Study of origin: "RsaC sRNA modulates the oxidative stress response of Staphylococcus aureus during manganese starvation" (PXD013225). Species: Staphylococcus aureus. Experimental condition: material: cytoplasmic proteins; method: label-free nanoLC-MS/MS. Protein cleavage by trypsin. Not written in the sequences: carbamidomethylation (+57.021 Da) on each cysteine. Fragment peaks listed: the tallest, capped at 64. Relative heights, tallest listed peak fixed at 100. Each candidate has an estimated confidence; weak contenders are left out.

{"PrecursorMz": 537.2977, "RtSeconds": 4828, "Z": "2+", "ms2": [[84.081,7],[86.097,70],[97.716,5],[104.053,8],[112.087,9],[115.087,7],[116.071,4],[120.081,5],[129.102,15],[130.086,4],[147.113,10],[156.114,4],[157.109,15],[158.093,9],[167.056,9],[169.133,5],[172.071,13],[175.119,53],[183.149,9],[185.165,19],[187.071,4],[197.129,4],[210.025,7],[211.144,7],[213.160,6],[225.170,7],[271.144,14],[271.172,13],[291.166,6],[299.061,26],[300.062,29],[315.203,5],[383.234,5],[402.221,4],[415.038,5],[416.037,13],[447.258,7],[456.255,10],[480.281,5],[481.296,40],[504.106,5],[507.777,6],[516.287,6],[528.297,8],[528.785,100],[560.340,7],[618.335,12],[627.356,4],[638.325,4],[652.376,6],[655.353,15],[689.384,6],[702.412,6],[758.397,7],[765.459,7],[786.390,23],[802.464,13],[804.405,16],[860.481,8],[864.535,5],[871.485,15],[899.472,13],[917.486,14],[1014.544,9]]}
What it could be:
1. RIGEGAAMLR, probability 99%
Intensity explained: 52%
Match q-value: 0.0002
Observed mass: 1072.581 Da
Explained peaks: 175.119 is y1; 618.335 is y6; 804.405 is y8; 917.486 is y9; 456.255 is b4; 655.353 is b7; 786.390 is b8; 899.472 is b9; 157.109 is y1-H2O; 158.093 is y1-NH3; 271.172 is y2-NH3; 402.221 is y3-NH3; 638.325 is b7-NH3; 627.356 is a7; 758.397 is a8; 871.485 is a9; 528.297 is prec-H2O++; 528.785 is prec-NH3++; 187.071 is internal GE; 86.097 is immonium L/I; 104.053 is immonium M; 112.087 is immonium R-NH3